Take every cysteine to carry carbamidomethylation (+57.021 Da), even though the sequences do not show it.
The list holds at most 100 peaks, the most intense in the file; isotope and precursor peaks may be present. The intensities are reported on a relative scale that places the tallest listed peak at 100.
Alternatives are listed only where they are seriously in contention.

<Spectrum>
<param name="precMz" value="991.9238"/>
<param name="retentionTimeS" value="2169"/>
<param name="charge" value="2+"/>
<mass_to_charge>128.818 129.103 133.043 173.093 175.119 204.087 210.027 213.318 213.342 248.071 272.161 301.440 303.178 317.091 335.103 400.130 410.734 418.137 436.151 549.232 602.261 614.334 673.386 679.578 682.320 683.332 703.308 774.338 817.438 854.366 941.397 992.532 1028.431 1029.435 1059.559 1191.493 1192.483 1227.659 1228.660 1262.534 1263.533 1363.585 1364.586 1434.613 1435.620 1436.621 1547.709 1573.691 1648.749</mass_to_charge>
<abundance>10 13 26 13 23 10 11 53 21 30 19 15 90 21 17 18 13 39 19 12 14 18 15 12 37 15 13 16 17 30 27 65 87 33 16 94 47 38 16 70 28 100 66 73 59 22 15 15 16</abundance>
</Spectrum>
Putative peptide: CSSTLATAYSSGDYTDQR
P(correct): 0.99
Modifications: only the fixed ones | Theoretical neutral mass: 1981.8323 Da | Share of listed intensity explained: 70% | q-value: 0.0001 | Taxon: Danio rerio | Measured neutral mass: 1981.833 Da | Order not fixed by the main ion series: C1-S2, G12-D13, Y14-D16
Annotated peaks: 175.12 y1, 303.18 y2, 682.32 y5, 854.37 y7, 941.40 y8, 1028.43 y9, 1191.49 y10, 1262.53 y11, 1363.59 y12, 1434.61 y13, 1547.71 y14, 1648.75 y15, 248.07 b2, 335.10 b3, 436.15 b4, 549.23 b5, 317.09 b3-H2O, 418.14 b4-H2O, 602.26 b6-H2O, 703.31 b7-H2O, 774.34 b8-H2O, 133.04 a1, 173.09 int AT, 1029.44 y9 13C, 1263.53 y11 13C, 1364.59 y12 13C, 1435.62 y13 13C, 1436.62 y13 13C2

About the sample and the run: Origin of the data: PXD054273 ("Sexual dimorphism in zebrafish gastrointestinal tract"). The sample material stems from Danio rerio. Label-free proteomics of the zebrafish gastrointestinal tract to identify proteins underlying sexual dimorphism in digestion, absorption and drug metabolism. The sample: material: gastrointestinal tract. Protein cleavage by trypsin. The spectra come from Q Exactive HF, and fragmentation was by HCD.